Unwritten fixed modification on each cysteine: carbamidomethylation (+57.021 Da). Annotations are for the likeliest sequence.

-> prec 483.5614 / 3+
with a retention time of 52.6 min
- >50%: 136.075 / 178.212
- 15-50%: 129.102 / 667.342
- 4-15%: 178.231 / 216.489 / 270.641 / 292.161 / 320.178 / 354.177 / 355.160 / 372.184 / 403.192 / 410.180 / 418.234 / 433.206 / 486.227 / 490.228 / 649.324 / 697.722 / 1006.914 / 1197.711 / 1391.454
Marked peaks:
* 136.08 = Imm-Y
* 667.34 = b5
* 490.23 = y3
* 649.32 = b5-H2O
* 292.16 = b2
Putative peptide: YKFEVYEK(+114.04)ND - very likely
Modifications: a diglycine remnant of ubiquitin on K8 | Calculated mass: 1447.6620 Da | Error: +0.3 ppm | Bond coverage: 3 of 9 | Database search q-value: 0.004 | Organism: Homo sapiens

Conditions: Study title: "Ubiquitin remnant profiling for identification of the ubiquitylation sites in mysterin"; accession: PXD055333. Source organism: Homo sapiens. Sample conditions: strain: HEK293T; material: cells; extract: K-ε-GG ubiquitin remnant peptide enrichment. Cleaved with trypsin. Peptides were fragmented with HCD and the spectra were recorded on Orbitrap Fusion Lumos.